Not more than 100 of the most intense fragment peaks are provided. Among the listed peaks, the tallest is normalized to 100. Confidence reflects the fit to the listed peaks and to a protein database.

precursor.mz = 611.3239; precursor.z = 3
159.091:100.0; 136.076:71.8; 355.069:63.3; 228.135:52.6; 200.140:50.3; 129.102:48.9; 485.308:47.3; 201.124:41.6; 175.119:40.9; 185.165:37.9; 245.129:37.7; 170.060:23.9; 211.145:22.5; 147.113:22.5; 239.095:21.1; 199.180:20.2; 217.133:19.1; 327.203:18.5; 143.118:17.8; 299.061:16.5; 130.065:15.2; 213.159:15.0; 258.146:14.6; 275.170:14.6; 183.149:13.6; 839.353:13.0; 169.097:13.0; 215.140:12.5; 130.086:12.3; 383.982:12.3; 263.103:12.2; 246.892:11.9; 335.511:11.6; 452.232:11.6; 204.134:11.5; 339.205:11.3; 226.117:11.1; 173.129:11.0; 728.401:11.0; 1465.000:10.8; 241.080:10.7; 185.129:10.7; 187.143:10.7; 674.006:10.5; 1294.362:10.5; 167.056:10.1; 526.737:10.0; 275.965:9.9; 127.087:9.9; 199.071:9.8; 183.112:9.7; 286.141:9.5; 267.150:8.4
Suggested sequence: NLVPFFEAWGWPIQK
Est. probability: 0.90
Mods: none
Molecular formula: C92H126N20O20
Calculated mass: 1830.9457 Da
Explained intensity: 35%
Cleavages seen: 6 of 14
From protein: TRPM8 channel-associated factor 2 (TCAF2, A6NFQ2)
Residues: 880-894
Protein's organism: Homo sapiens
Neutral mass: 1830.950 Da
Peak annotations:
129.10 → y1-H2O
130.09 → y1-NH3
147.11 → y1
159.09 → immonium W
200.14 → a2
228.14 → b2
258.15 → y2-NH3
275.17 → y2
327.20 → b3
339.21 → internal PIQ
485.31 → y4
728.40 → y6

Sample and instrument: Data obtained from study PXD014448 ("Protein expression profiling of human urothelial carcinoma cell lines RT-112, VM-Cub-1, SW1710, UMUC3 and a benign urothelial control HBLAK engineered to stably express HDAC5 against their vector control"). This one is from Homo sapiens. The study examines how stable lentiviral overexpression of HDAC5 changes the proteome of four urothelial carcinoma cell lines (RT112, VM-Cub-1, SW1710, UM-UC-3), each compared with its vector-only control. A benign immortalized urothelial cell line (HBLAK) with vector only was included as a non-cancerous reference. The sample: strain: RT-112; material: cultured cells; genotype: empty vector control; health: urothelial carcinoma; medium: DMEM GlutaMAX with 10% fetal calf serum. The protease here was trypsin. Instrument and fragmentation method: Q Exactive, HCD.